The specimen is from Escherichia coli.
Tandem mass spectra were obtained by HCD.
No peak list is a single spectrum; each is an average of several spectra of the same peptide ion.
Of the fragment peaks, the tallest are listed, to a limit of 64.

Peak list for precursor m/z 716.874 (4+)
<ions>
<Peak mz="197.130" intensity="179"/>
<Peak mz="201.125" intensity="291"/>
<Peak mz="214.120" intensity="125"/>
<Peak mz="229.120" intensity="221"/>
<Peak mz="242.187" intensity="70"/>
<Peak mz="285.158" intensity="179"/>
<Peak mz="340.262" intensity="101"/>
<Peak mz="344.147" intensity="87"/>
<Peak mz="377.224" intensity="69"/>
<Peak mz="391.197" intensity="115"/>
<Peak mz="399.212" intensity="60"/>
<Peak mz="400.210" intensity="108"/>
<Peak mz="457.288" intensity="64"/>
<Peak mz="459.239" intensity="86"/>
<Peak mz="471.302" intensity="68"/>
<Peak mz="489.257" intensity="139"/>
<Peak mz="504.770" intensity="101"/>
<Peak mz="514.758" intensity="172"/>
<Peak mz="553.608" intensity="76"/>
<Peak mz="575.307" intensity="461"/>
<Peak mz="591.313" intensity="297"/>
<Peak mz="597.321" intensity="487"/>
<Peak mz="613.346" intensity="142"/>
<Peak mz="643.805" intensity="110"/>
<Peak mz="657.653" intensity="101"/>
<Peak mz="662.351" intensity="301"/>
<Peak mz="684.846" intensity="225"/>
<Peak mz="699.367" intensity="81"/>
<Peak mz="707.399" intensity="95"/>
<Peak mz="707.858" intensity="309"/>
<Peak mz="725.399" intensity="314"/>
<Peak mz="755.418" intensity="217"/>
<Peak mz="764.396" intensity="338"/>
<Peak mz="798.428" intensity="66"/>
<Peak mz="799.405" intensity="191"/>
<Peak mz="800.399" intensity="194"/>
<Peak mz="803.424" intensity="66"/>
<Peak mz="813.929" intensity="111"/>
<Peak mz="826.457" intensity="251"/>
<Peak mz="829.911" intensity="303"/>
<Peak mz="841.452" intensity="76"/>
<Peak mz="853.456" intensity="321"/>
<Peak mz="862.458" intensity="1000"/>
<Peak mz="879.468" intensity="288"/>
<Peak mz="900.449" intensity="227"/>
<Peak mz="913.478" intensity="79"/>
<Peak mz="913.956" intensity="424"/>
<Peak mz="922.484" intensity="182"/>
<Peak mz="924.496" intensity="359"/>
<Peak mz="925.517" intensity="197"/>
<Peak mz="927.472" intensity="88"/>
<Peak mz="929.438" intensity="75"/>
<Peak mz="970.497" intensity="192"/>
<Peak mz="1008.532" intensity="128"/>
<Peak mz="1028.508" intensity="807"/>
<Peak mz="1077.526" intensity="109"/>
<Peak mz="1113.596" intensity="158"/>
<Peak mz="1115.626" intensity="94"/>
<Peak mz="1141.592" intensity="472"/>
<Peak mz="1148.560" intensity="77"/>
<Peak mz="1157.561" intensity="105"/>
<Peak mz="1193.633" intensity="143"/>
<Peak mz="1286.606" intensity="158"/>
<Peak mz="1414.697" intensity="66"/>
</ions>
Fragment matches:
y3 391.197
y5 591.313
y6 662.351
y7 799.405
y7^2 400.210
y8 927.472
y10 1157.561
y11 1286.606
y11^2 643.805
y12 1414.697
y12^2 707.858
y13^2 764.396
y14^2 813.929
y15^2 862.458
y15^3 575.307
y21^3 803.424
y23^3 879.468
y24^3 922.484
b2 229.120
b3 344.147
b8 900.449
b9 1028.508
b9^2 514.758
b10 1141.592
y15-H2O^2 853.456
a2 201.125
a10 1113.596
int. PV 197.130
int. LK 242.187
y7 13C 800.399
Likeliest peptide: VEDITRADQIPVLKEETQHATVSER
Match probability: 0.99
Alternatives: -
Monoisotopic mass: 2863.4676 Da
Share of listed intensity explained: 59%
Bond coverage: 17 of 24
From protein: Tail-specific protease (prc, P23865)
Position in protein: 23-47
Stretches of unproven order: T5-D8, E16-T17, T21-V22, S23-R25